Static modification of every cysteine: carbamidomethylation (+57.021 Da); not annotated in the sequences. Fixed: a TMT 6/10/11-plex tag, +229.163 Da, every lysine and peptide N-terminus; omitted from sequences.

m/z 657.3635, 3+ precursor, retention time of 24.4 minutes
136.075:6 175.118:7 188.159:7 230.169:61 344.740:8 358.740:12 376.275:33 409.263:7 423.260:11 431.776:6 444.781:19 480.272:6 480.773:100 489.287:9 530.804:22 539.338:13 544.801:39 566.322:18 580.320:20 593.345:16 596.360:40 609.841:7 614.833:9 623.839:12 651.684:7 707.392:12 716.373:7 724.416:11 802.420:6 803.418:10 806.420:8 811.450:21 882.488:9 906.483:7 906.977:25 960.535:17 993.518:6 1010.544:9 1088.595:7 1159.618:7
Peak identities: 376.275: y1 +K, 539.338: y2 +Y, 596.360: y3 +G, 724.416: y4 +Q, 811.450: y5 +S, 882.488: y6 +A, 1010.544: y7 +Q, 358.740: b2++ +KE, 423.260: b3++ +E, 960.535: b4 +D, 480.773: b4++, 1088.595: b5 +Q, 544.801: b5++, 580.320: b6++ +A, 623.839: b7++ +S, 716.373: b9++ +QG, 707.392: y4-NH3, 993.518: y7-NH3, 614.833: b7-H2O++, 651.684: precursor-NH3+++, 136.075: imm. Y, 230.169: intact tag
Suggested sequence: KEEDQASQGYK
Probability: 99%
PTMs: only the fixed ones
Calculated monoisotopic mass: 1969.0725 Da
Matched intensity: 71%
Bonds covered: 9 of 10
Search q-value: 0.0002

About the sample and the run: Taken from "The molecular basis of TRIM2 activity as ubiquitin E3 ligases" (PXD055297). The study's record names Homo sapiens and Mus musculus. Lysis, reduction/alkylation, SP3 trypsin digestion, TMT isobaric labelling, pooling, offline high pH reversed-phase fractionation; nanoLC C18 with DDA on Orbitrap Fusion Lumos, positive mode. Digested with trypsin. Fragmentation was carried out by HCD.